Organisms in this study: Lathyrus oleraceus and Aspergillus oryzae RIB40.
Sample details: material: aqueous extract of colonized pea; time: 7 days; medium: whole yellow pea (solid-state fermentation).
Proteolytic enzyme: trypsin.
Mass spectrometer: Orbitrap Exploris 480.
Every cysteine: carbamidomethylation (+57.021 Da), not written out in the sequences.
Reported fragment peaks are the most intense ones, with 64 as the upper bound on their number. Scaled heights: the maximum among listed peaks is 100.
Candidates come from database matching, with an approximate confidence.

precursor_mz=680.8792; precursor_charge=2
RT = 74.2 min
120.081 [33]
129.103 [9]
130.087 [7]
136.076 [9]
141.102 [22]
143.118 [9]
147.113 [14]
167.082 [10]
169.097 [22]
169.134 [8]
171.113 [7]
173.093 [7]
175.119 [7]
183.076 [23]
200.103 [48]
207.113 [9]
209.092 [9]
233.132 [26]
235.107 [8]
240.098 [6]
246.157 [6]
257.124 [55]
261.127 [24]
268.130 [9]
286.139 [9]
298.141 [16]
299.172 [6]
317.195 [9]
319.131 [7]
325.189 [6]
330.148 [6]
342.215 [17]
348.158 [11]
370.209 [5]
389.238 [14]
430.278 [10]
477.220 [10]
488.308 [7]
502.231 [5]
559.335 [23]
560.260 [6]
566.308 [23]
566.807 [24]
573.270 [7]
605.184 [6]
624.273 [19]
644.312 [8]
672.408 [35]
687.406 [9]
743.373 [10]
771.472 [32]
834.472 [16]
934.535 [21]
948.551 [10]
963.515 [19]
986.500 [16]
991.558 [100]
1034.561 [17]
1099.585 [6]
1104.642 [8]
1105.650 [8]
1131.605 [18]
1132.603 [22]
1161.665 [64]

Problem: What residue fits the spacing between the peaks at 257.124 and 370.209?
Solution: With a residue mass of 113.084, leucine or isoleucine (L/I) matches the gap of 113.085.

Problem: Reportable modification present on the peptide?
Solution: Nope.

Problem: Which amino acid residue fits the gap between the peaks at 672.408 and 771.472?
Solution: The step is 99.064; valine (V) has residue mass 99.068 and matches it.

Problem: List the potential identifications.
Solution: AQGIGYVLELAAR
Chance of being right: 99%
Close rivals: nothing close

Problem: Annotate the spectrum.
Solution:
- y1, 175.119
- y2, 246.157
- y3, 317.195
- y4, 430.278
- y6, 672.408
- y7, 771.472
- y8, 934.535
- y9, 991.558
- y10, 1104.642
- y11, 1161.665
- b2, 200.103
- b3, 257.124
- b4, 370.209
- b2-NH3, 183.076
- b3-NH3, 240.098
- b6-NH3, 573.270
- a4, 342.215
- int(GI-CO), 143.118
- int(GI), 171.113
- int(QGI), 299.172
- imm(Y), 136.076
- y10 isotope, 1105.650

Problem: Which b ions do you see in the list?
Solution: b2, b3 and b4.

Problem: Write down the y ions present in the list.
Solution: y1, y2, y3, y4, y6, y7, y8, y9, y10 and y11.

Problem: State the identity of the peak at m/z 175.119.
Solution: The ion observed at m/z 175.119 is y1. It represents the last residue (R), charge 1+.